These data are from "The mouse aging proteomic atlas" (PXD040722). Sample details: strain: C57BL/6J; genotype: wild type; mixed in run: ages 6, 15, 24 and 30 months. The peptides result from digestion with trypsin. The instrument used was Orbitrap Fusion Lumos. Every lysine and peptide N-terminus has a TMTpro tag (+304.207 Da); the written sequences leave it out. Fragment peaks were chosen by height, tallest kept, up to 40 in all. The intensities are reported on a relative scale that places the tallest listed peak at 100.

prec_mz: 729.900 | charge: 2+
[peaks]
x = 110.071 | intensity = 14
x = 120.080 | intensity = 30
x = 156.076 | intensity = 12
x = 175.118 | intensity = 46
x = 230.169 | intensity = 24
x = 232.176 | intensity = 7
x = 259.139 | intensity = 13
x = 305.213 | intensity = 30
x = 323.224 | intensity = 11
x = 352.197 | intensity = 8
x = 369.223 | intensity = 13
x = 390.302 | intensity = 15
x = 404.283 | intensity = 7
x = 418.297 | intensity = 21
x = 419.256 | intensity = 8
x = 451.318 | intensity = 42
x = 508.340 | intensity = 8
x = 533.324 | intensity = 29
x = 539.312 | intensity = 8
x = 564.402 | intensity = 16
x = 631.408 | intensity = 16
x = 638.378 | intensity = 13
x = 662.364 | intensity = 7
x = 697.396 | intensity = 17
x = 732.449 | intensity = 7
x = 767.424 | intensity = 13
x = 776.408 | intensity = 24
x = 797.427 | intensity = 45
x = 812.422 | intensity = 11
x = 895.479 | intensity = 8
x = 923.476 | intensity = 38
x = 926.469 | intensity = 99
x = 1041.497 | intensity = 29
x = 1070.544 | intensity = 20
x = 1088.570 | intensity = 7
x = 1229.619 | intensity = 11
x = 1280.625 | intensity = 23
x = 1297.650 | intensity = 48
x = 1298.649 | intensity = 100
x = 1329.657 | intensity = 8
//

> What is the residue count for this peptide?
Residue count: 10.

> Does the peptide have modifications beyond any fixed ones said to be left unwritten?
The answer is no.

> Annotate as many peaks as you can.
120.080 [F immonium]; 175.118 [y_1]; 259.139 [y_2-NH3]; 305.213 [tag ion]; 390.302 [a_1]; 418.297 [b_1]; 533.324 [b_2]; 662.364 [b_3]; 776.408 [b_5]; 797.427 [y_7]; 895.479 [a_6]; 923.476 [b_6]; 926.469 [y_8]; 1041.497 [y_9]; 1070.544 [b_7]

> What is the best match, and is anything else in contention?
1. LDEGGFFLTR (confidence 99%)